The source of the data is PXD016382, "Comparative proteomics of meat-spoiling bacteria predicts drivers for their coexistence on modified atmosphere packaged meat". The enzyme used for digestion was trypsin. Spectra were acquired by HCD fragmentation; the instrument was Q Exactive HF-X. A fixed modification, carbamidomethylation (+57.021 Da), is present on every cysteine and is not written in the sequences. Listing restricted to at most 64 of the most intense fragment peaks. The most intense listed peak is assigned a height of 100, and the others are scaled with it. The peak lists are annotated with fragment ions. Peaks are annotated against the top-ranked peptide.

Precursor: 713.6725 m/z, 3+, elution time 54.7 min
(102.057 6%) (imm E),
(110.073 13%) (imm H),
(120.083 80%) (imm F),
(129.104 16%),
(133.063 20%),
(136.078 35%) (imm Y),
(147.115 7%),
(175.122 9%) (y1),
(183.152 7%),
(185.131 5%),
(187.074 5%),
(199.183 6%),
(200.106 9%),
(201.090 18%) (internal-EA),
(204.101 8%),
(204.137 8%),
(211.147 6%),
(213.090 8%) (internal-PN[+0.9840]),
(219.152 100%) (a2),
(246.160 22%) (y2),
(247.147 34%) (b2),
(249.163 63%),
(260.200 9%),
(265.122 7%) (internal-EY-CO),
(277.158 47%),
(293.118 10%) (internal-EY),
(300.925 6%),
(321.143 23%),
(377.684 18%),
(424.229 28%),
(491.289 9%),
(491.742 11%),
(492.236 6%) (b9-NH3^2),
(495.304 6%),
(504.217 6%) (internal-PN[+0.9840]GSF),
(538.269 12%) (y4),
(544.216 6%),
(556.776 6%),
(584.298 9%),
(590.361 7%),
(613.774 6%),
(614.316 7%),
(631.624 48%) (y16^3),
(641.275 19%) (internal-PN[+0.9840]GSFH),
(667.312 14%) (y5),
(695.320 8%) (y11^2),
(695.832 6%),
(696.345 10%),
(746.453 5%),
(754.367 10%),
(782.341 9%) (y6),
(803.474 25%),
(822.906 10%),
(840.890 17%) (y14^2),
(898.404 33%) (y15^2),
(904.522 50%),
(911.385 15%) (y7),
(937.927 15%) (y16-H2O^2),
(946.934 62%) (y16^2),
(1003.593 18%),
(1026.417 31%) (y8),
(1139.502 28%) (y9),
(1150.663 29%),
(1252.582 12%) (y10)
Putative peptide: VFPN[+0.9840]GSFHLLDEDEYEAR
Assignment confidence: 0.99
Modified residues: deamidation on N4; Elemental formula: C96H135N23O33; Intensity explained: 57%; Species: Brochothrix thermosphacta; Order not shown by the fragments: V1-F2, G5-F7, Y15-E16